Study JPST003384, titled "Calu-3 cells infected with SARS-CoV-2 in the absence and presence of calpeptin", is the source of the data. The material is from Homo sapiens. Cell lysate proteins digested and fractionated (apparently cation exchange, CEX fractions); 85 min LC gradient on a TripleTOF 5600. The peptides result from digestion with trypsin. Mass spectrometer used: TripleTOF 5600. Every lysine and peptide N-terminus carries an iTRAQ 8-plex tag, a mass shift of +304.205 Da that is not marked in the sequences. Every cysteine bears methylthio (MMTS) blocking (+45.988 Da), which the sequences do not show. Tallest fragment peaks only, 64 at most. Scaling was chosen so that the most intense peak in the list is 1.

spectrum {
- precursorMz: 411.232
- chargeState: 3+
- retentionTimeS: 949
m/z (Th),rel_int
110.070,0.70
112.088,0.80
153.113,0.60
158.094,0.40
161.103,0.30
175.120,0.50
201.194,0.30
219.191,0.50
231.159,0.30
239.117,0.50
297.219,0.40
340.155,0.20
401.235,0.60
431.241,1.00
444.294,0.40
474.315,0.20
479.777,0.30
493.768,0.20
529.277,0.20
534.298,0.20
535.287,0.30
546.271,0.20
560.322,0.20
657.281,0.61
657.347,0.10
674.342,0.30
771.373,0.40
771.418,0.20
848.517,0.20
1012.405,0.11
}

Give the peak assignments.
175.120,y1
431.241,y4
546.271,y5
771.373,y7
231.159,b1 2+
401.235,b4 2+
493.768,b6 2+
158.094,y1-NH3
112.088,imm R-NH3

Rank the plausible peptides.
RPQDGQAR [99%]